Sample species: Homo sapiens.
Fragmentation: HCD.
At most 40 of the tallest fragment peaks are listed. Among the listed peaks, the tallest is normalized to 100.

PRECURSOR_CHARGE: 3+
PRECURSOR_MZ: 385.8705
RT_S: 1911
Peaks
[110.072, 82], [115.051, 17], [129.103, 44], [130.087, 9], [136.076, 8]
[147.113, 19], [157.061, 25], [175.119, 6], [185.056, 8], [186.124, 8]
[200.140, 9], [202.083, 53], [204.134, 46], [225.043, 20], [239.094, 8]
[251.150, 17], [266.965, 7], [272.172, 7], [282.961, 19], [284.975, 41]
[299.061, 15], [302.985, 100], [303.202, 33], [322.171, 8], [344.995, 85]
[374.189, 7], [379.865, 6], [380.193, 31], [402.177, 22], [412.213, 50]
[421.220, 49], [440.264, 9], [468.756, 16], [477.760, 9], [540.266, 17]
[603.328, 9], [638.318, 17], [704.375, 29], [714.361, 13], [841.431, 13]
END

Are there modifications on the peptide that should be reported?
No, there is none to report.

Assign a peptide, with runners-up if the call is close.
SNIHTYHVGK
Posterior probability: 0.99

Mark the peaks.
| m/z | ion |
|---|---|
| 147.113 | y1 |
| 204.134 | y2 |
| 303.202 | y3 |
| 440.264 | y4 |
| 603.328 | y5 |
| 704.375 | y6 |
| 841.431 | y7 |
| 421.220 | y7^2+ |
| 477.760 | y8^2+ |
| 202.083 | b2 |
| 129.103 | y1-H2O |
| 130.087 | y1-NH3 |
| 186.124 | y2-H2O |
| 412.213 | y7-H2O^2+ |
| 468.756 | y8-H2O^2+ |
| 185.056 | b2-NH3 |
| 379.865 | precursor-H2O^3+ |
| 380.193 | precursor-NH3^3+ |
| 251.150 | IH internal |
| 402.177 | HTY internal |
| 110.072 | immonium H |
| 136.076 | immonium Y |

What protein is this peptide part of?
Spermatogenesis-associated serine-rich protein 1 (SPATS1, Q496A3), residues 153 to 162.

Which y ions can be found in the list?
y1, y2, y3, y4, y5, y6, y7 and y8.

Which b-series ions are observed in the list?
b2.

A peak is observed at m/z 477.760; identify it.
At m/z 477.760: y8^2+, corresponding to the last 8 residues (IHTYHVGK), charge 2+.